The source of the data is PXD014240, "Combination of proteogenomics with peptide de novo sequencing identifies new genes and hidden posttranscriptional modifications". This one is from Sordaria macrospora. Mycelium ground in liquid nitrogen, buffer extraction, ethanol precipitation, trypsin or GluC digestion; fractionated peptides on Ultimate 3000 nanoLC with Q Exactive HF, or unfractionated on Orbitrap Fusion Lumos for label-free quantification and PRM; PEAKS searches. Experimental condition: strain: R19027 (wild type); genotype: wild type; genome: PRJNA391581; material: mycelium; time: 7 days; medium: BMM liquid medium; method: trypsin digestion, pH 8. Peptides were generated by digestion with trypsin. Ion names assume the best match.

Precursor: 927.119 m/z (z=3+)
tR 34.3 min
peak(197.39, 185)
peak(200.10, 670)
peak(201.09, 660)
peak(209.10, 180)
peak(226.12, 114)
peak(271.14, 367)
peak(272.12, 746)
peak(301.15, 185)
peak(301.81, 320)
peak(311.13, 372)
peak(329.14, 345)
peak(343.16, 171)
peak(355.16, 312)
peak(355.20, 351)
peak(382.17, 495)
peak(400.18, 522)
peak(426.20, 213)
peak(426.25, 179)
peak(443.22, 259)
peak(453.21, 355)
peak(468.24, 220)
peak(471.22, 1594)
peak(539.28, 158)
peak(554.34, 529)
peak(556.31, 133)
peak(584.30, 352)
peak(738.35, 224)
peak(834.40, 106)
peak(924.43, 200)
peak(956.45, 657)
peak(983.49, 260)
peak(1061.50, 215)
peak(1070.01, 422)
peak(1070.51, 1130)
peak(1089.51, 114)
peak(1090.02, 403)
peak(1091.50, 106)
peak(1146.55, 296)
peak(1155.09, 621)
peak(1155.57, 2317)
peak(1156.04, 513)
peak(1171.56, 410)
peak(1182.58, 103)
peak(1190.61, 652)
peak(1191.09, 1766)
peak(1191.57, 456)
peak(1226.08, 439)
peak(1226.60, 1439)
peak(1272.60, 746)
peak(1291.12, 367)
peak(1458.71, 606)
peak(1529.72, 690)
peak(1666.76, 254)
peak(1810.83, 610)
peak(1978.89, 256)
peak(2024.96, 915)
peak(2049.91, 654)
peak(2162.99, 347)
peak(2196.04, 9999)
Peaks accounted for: 355.20 [y3 +HAK], 426.25 [y4 +A], 554.34 [y5 +K], 983.49 [y9], 1070.51 [y10 +S], 1171.56 [y11 +T], 1272.60 [y12 +T], 1458.71 [y13 +W], 1529.72 [y14 +A], 1666.76 [y15 +H], 1810.83 [y17 +GS], 956.45 [y18²⁺ +T], 2024.96 [y19 +I], 1070.01 [y20²⁺ +N], 2196.04 [y21 +G], 1155.09 [y22²⁺ +I], 1190.61 [y23²⁺ +A], 1226.08 [y24²⁺ +A], 200.10 [b3 +GAA], 329.14 [b4 +E], 400.18 [b5 +A], 471.22 [b6 +A], 584.30 [b7 +I], 1061.50 [y20-NH3²⁺], 1089.51 [y21-H2O²⁺], 1090.02 [y21-NH3²⁺], 1146.55 [y22-NH3²⁺], 311.13 [b4-H2O], 382.17 [b5-H2O], 453.21 [b6-H2O], 738.35 [b9-NH3], 301.15 [a4], 443.22 [a6], 556.31 [a7], 201.09 [internal AE], 209.10 [internal HA], 272.12 [internal AAE], 343.16 [internal AAEA]
Leading candidate: GAAEAAIGNITGSHAWTTSGEQDKAHAK 99%
Modified residues: none | Formula: C117H183N37O42 | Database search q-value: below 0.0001 | Protein match: Uncharacterized protein (SMACR_03041, A0A8S8ZVW5) | Taxon: Sordaria macrospora | Measured neutral mass: 2778.335 Da | Order not shown by the fragments: G1-A3, G12-S13, G20-D23, H26-K28